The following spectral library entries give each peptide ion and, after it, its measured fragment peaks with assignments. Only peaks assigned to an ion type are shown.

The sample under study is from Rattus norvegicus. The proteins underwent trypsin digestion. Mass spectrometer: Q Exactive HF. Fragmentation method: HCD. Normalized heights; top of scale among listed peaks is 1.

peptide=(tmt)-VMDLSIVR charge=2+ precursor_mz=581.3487
112.087/0.07 [immonium R-NH3]
158.093/0.09 [y1-NH3]
175.119/0.56 [y1]
230.171/1.00 [tag ion]
301.245/0.13 [a1]
329.240/0.18 [b1]
572.348/0.07 [precursor-H2O++]
575.306/0.27 [b3]
587.391/0.28 [y5]
688.384/0.07 [b4]
757.407/0.06 [b5-H2O]
775.426/0.24 [b5]
833.459/0.10 [y7]
888.514/0.10 [b6]
987.570/0.08 [b7]
How sure: firm

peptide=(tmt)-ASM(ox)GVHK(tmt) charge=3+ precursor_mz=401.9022
104.053/0.10 [immonium M]
110.072/1.00 [immonium H]
230.171/0.94 [tag ion]
257.171/0.67 [y2++]
273.214/0.08 [a1]
301.209/0.15 [b1]
376.276/0.68 [y1]
380.569/0.64 [precursor-CH4SO+++]
388.239/0.10 [b2]
513.336/0.44 [y2]
528.298/0.27 [b4-CH4SO]
592.294/0.25 [b4]
627.368/0.31 [b5-CH4SO]
How sure: firm

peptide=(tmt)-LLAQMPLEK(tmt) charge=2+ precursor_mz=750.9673
101.072/0.07 [immonium Q]
102.056/0.06 [immonium E]
230.171/1.00 [tag ion]
315.264/0.12 [a1]
343.254/0.33 [b1]
376.275/0.61 [y1]
456.339/0.21 [b2]
505.323/0.08 [y2]
527.377/0.25 [b3]
618.393/0.07 [y3]
655.436/0.27 [b4]
715.458/0.36 [y4]
742.449/0.08 [precursor-NH3++]
786.479/0.18 [b5]
846.502/0.11 [y5]
974.554/0.08 [y6]
1045.598/0.10 [y7]
1158.686/0.10 [y8]
How sure: firm

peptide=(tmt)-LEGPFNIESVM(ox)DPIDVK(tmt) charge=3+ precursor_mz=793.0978
120.081/0.04 [immonium F]
159.113/0.04 [internal SV-CO]
183.149/0.18 [internal PI-CO]
187.108/0.03 [internal SV]
200.140/0.04 [internal NI-CO]
211.144/0.07 [internal PI]
228.135/0.04 [internal NI]
230.171/0.11 [tag ion]
243.135/0.04 [internal IE]
263.070/0.21 [internal M(ox)D]
326.172/0.13 [internal DPI]
334.144/0.04 [internal SVM(ox)]
343.256/0.08 [b1]
359.174/0.04 [internal PFN]
362.139/0.09 [internal VM(ox)D]
376.276/0.56 [y1]
400.758/0.16 [y5++]
441.196/0.05 [internal DPID]
449.174/0.05 [internal SVM(ox)D]
472.298/0.15 [b2]
475.345/0.53 [y2]
529.319/0.22 [b3]
590.372/0.56 [y3]
703.458/0.15 [y4]
745.447/0.04 [a5]
773.442/0.24 [b5]
800.510/1.00 [y5]
859.488/0.04 [a6]
887.484/0.78 [b6]
915.538/0.33 [y6]
972.576/0.06 [a7]
998.575/0.14 [y7-CH4SO]
1000.569/0.25 [b7]
1062.576/0.17 [y7]
1129.613/0.27 [b8]
1184.676/0.03 [y9-CH4SO]
1198.633/0.20 [b9-H2O]
1216.647/0.15 [b9]
1248.673/0.05 [y9]
1297.701/0.05 [b10-H2O]
1298.688/0.04 [b10-NH3]
1315.709/0.06 [b10]
1513.771/0.04 [b12-CH4SO]
1577.786/0.05 [b12]
How sure: firm

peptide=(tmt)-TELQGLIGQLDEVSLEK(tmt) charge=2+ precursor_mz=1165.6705
230.171/0.77 [tag ion]
376.277/0.88 [y1]
460.261/0.36 [b2]
505.323/0.44 [y2]
573.345/0.52 [b3]
701.402/0.65 [b4]
705.434/0.76 [y4]
758.428/0.40 [b5]
871.510/1.00 [b6]
933.552/0.54 [y6]
984.596/0.70 [b7]
1157.146/0.60 [precursor-NH3++]
1346.737/0.82 [y10]
1459.818/0.49 [y11]
1526.829/0.30 [b12]
How sure: firm

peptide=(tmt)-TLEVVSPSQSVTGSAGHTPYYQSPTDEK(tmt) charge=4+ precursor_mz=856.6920
101.071/0.10 [immonium Q]
136.076/0.18 [immonium Y]
157.097/0.08 [internal SP-CO]
171.113/0.06 [internal TP-CO]
185.092/0.13 [internal SP]
198.087/0.06 [internal SQ-H2O]
199.108/0.07 [internal TP]
216.098/0.07 [internal SQ]
230.170/0.15 [tag ion]
292.130/0.06 [internal YQ]
295.140/0.13 [internal PSQ-H2O]
313.151/0.18 [internal PSQ]
376.276/0.25 [y1]
400.181/0.12 [internal SPSQ]
409.727/0.60 [y5++]
444.239/0.05 [y6-H2O++]
453.243/0.18 [y6++]
505.319/0.33 [y2]
573.346/0.23 [b3]
620.345/0.43 [y3]
672.415/0.42 [b4]
721.396/0.25 [y4]
771.484/0.74 [b5]
800.441/0.07 [y5-H2O]
818.448/0.91 [y5]
840.508/0.15 [b6-H2O]
858.515/1.00 [b6]
905.479/0.39 [y6]
933.995/0.06 [b17++]
974.969/0.06 [y16-H2O++]
975.475/0.08 [y16-H2O++ iso1]
983.982/0.10 [y16++]
1016.507/0.06 [y7-NH3]
1025.487/0.12 [y17-H2O++]
1033.541/0.05 [y7]
1034.499/0.24 [y17++]
1042.600/0.10 [b8]
1114.583/0.15 [b20++]
1127.553/0.05 [y19++]
1128.057/0.08 [y19++ iso1]
1196.109/0.09 [b21++]
1239.673/0.07 [b10-H2O]
1260.148/0.08 [b22++]
1303.650/0.06 [b23++]
1456.718/0.19 [y10]
How sure: firm